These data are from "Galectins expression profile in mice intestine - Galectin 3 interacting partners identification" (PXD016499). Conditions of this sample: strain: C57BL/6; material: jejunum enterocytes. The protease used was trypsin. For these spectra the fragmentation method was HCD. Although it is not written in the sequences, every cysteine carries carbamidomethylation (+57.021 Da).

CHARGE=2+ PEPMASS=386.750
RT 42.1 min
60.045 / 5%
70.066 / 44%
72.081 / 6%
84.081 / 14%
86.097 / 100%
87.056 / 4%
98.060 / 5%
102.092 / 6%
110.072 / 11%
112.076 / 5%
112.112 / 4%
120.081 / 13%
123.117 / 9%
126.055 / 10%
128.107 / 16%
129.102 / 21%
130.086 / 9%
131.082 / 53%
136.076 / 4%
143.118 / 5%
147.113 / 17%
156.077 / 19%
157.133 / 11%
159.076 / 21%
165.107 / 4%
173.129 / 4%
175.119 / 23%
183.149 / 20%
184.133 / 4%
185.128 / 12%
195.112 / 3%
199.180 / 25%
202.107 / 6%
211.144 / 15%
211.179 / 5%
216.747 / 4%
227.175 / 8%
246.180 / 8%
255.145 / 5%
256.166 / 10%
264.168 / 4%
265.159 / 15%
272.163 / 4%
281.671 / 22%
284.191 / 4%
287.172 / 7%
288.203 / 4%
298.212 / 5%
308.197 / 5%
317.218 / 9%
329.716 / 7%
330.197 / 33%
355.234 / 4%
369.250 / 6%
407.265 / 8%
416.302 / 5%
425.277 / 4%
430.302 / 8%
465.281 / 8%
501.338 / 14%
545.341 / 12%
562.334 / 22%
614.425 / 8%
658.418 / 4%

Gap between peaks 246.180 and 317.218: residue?
The match is alanine (A): gap 71.038, residue mass 71.037.

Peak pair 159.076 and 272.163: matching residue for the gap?
The peaks are 113.087 apart, matching leucine or isoleucine (L/I) with residue mass 113.084.

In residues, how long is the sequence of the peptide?
It has 8 residues.

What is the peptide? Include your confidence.
SALALAVK, confident

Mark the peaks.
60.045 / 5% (a1)
70.066 / 44% (n/a)
72.081 / 6% (imm. V)
84.081 / 14% (imm. K-NH3)
86.097 / 100% (imm. L/I)
87.056 / 4% (n/a)
98.060 / 5% (n/a)
102.092 / 6% (n/a)
110.072 / 11% (n/a)
112.076 / 5% (n/a)
112.112 / 4% (n/a)
120.081 / 13% (n/a)
123.117 / 9% (n/a)
126.055 / 10% (n/a)
128.107 / 16% (n/a)
129.102 / 21% (y1-H2O)
130.086 / 9% (y1-NH3)
131.082 / 53% (a2)
136.076 / 4% (n/a)
143.118 / 5% (n/a)
147.113 / 17% (y1)
156.077 / 19% (n/a)
157.133 / 11% (n/a)
159.076 / 21% (b2)
165.107 / 4% (n/a)
173.129 / 4% (n/a)
175.119 / 23% (n/a)
183.149 / 20% (n/a)
184.133 / 4% (n/a)
185.128 / 12% (n/a)
195.112 / 3% (n/a)
199.180 / 25% (n/a)
202.107 / 6% (n/a)
211.144 / 15% (n/a)
211.179 / 5% (n/a)
216.747 / 4% (n/a)
227.175 / 8% (n/a)
246.180 / 8% (y2)
255.145 / 5% (n/a)
256.166 / 10% (int(ALA))
264.168 / 4% (n/a)
265.159 / 15% (n/a)
272.163 / 4% (b3)
281.671 / 22% (n/a)
284.191 / 4% (n/a)
287.172 / 7% (n/a)
288.203 / 4% (n/a)
298.212 / 5% (int(LAL))
308.197 / 5% (n/a)
317.218 / 9% (y3)
329.716 / 7% (n/a)
330.197 / 33% (n/a)
355.234 / 4% (int(ALAV))
369.250 / 6% (int(ALAL))
407.265 / 8% (n/a)
416.302 / 5% (n/a)
425.277 / 4% (n/a)
430.302 / 8% (y4)
465.281 / 8% (n/a)
501.338 / 14% (y5)
545.341 / 12% (n/a)
562.334 / 22% (n/a)
614.425 / 8% (y6)
658.418 / 4% (n/a)